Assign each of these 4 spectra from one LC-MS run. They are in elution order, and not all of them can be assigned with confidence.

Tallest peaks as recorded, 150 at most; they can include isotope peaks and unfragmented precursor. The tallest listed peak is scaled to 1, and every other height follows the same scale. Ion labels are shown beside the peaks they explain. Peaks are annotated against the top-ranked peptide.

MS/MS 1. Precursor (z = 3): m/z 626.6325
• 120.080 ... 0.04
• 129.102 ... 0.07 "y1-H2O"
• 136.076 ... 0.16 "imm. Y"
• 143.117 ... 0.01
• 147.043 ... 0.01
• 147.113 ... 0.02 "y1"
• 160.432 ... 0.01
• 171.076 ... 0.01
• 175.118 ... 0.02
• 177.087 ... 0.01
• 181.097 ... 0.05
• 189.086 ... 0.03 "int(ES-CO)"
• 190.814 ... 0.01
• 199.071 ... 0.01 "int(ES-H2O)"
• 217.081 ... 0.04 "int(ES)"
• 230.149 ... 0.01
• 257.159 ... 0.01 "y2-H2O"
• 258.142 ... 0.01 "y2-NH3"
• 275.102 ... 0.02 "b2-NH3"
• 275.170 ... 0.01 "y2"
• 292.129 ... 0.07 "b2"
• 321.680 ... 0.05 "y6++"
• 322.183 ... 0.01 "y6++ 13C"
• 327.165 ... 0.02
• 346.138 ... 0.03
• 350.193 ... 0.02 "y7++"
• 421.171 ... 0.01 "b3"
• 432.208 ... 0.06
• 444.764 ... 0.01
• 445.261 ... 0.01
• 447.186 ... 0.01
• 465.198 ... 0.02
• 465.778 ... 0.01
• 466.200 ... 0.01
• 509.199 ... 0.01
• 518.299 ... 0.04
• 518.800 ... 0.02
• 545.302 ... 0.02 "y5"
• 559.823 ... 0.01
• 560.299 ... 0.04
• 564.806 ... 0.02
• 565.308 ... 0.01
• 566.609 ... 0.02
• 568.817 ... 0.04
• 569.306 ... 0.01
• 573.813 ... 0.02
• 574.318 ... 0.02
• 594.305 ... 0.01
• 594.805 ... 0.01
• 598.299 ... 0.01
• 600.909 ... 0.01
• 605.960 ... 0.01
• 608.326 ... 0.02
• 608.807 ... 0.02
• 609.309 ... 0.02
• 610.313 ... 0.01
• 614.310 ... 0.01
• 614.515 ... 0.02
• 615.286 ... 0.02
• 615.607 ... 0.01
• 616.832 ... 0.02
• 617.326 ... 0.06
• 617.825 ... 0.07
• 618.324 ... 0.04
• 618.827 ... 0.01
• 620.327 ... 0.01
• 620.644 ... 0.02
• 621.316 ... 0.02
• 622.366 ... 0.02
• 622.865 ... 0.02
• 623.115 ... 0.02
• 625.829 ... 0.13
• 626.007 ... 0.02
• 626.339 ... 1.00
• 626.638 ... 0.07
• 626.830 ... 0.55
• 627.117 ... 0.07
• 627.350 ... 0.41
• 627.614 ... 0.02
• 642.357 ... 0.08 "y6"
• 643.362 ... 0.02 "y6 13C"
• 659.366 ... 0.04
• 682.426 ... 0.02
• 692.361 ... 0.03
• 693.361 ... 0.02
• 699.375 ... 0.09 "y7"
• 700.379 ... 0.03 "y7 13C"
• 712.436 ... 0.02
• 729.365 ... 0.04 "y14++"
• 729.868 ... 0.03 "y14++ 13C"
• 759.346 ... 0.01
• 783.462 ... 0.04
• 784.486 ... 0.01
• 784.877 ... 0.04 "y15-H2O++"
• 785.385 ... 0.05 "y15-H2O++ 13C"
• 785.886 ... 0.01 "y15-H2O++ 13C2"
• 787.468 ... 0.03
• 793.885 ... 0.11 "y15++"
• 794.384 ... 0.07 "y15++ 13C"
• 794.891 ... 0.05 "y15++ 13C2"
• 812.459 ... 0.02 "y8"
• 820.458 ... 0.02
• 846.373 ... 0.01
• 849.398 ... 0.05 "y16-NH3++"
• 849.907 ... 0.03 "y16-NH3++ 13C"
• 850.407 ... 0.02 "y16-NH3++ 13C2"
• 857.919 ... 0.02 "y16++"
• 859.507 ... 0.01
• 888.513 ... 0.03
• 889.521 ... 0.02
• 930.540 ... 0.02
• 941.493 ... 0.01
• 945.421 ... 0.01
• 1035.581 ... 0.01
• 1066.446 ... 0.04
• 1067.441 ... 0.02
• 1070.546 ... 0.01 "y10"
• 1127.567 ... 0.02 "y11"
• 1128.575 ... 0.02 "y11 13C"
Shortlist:
1. YQESDKGEELGPGNVQK: 0.99
Monoisotopic mass: 1876.8803 Da
Protein match: Mitochondrial carrier homolog 2 (MTCH2, Q9Y6C9)
Taxon: Homo sapiens

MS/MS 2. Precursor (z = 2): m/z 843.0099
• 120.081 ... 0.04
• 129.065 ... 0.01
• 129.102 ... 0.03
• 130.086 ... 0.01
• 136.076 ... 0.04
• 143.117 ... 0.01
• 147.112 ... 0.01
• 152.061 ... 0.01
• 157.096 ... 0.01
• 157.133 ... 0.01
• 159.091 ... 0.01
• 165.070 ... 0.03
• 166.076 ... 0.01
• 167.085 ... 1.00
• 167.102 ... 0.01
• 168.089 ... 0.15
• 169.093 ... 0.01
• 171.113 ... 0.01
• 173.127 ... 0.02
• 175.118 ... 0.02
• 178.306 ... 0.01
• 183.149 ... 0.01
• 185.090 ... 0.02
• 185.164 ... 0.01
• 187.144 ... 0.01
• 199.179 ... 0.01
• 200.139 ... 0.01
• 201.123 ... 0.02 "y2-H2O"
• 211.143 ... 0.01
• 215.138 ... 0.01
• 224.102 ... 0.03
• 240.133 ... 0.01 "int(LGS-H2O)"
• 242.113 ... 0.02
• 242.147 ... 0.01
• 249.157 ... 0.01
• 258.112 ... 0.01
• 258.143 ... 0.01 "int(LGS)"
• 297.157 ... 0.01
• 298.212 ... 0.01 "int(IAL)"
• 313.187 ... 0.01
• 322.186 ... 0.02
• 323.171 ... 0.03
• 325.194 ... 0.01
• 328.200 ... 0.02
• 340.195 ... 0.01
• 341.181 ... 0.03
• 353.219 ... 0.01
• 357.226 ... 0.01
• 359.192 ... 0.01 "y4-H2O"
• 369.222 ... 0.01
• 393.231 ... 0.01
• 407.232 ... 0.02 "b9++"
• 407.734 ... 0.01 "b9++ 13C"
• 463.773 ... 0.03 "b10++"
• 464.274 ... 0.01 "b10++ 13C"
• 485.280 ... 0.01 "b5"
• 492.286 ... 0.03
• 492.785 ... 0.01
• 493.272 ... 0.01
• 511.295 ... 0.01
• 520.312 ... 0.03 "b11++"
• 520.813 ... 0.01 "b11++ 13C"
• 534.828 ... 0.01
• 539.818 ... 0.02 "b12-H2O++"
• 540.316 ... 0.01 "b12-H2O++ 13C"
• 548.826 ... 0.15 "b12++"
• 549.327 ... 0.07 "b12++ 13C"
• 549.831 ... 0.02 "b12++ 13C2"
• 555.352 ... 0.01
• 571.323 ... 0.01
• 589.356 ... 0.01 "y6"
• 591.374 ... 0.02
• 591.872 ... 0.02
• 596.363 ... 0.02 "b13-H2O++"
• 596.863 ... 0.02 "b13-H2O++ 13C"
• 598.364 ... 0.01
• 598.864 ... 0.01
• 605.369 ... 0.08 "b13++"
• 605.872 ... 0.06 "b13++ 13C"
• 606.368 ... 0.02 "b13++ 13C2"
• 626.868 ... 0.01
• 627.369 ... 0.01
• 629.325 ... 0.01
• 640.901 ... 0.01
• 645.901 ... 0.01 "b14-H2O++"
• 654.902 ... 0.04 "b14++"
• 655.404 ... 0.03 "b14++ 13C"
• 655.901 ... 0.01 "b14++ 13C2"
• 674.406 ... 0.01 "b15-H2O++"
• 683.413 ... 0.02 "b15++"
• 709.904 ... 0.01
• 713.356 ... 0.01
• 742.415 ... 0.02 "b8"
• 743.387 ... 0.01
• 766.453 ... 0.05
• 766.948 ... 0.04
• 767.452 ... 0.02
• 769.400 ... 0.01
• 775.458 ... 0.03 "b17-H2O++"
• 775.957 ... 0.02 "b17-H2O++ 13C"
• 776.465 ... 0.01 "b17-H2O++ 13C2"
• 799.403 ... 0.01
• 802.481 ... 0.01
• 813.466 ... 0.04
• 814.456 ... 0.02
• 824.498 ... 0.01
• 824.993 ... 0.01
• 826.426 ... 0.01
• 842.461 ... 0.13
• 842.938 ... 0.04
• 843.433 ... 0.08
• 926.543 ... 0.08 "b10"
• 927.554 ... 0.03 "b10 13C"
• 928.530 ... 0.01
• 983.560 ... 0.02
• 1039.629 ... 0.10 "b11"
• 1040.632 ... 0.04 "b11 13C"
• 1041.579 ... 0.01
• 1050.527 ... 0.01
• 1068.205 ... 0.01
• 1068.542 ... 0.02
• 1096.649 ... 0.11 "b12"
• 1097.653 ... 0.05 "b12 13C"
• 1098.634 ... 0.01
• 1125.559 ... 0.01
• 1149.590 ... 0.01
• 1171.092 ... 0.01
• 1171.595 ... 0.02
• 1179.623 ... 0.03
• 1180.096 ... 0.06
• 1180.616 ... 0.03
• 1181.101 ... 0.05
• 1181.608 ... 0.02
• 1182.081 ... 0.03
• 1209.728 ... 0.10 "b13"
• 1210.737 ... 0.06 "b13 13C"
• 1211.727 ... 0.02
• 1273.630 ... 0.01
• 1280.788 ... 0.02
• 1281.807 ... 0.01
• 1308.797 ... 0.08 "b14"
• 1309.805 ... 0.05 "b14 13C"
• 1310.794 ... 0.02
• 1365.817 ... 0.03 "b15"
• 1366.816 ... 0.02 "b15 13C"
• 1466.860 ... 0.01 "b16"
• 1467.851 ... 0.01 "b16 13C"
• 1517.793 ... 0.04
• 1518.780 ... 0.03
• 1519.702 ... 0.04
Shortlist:
1. SRGALGSIALLGLVGTTV: 0.90
Monoisotopic mass: 1683.9883 Da
Protein match: Glutathione S-transferase 3, mitochondrial (MGST3, O14880)
Taxon: Homo sapiens

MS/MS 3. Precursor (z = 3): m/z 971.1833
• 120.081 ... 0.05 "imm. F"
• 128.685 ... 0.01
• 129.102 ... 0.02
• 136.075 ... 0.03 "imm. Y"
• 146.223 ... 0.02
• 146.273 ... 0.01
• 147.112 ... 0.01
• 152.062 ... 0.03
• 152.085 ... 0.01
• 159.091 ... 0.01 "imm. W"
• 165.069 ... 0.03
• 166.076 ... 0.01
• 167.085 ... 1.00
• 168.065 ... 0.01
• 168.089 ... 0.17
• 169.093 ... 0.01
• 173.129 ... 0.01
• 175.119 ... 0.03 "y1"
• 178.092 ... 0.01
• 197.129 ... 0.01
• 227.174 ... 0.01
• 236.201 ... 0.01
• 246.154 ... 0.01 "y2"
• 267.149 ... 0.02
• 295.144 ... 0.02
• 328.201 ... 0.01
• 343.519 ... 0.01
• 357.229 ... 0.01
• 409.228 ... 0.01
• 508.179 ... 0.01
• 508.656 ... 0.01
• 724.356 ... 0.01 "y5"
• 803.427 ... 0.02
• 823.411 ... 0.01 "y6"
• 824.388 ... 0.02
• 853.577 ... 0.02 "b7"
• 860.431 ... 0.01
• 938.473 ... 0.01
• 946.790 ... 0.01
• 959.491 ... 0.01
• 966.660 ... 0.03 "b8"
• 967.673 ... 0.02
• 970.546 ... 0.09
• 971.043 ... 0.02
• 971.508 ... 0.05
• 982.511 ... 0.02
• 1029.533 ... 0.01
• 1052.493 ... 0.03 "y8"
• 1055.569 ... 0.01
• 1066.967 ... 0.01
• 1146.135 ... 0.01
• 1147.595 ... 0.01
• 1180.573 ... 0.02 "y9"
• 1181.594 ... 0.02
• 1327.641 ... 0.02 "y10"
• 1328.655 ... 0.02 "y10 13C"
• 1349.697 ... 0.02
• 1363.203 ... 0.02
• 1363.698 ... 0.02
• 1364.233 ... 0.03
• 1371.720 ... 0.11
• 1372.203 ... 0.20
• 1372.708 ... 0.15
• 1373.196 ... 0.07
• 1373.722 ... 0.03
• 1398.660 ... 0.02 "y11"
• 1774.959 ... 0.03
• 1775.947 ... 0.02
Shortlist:
1. LPLRLFLIIANTM[Oxidation]AFQNDVYEWAR isolated at M+1: 0.90
Monoisotopic mass: 2909.5262 Da
Protein match: Stearoyl-CoA desaturase (SCD, O00767)
Taxon: Homo sapiens

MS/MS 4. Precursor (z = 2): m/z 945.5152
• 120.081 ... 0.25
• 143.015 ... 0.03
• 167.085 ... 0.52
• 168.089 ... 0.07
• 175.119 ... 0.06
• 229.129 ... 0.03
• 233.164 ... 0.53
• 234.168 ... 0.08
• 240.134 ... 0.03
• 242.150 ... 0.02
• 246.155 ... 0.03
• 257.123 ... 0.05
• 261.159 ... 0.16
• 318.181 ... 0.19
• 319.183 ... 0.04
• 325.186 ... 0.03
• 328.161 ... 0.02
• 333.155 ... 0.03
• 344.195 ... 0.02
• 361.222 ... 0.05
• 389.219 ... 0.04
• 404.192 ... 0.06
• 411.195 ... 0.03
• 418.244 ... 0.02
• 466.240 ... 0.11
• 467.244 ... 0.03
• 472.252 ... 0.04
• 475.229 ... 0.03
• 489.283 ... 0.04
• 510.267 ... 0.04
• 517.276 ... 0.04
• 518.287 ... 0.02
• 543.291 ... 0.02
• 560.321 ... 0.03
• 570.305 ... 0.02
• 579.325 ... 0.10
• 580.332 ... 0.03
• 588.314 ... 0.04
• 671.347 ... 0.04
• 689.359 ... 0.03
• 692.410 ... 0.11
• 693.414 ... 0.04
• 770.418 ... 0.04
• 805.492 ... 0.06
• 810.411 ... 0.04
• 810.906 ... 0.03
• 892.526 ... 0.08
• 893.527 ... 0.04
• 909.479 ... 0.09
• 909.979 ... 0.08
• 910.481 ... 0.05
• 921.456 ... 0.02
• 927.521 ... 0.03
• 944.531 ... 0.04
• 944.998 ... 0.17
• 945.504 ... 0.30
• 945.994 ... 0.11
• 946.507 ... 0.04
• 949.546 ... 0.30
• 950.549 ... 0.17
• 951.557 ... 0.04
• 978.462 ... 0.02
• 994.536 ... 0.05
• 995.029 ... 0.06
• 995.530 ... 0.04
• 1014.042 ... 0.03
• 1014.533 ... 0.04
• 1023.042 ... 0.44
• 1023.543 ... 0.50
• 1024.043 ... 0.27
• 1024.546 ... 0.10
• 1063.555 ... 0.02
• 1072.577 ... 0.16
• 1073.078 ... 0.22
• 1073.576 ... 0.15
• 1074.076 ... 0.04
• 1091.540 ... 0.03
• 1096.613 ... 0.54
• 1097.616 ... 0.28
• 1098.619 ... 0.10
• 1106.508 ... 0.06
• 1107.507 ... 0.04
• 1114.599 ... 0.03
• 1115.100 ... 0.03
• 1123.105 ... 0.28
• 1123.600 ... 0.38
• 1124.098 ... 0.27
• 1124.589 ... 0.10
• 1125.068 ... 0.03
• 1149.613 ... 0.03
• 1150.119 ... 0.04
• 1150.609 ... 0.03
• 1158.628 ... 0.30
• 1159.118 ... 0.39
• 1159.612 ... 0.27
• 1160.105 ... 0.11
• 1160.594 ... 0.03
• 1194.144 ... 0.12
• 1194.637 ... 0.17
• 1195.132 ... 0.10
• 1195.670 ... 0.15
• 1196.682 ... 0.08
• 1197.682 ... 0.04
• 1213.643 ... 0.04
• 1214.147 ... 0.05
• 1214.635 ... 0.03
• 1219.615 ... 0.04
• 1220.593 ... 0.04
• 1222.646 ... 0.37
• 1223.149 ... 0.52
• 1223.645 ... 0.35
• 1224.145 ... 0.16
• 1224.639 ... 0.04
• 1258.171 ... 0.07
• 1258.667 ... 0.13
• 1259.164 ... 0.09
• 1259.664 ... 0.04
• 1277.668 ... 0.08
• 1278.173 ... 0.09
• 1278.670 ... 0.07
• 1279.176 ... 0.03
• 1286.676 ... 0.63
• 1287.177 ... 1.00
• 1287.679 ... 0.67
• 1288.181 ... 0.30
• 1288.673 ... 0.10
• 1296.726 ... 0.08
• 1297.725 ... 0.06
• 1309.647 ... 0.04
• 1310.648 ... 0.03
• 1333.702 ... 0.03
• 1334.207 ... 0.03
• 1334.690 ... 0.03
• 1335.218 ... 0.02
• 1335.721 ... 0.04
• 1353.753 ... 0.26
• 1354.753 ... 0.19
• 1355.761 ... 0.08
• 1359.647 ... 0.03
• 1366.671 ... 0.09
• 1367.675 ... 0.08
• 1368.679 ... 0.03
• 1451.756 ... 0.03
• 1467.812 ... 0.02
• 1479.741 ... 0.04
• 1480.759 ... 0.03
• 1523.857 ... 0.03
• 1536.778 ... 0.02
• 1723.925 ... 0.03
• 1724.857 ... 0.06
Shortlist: unknown

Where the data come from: Taxonomy: Homo sapiens. Click to biotin-azide, streptavidin enrichment, on-bead trypsin digestion, TMT10 labeling, high-pH fractionation, nanoLC on Orbitrap Fusion Lumos with MS3 quantification. Enzyme: trypsin. Recorded with HCD fragmentation (instrument: Orbitrap Fusion Lumos).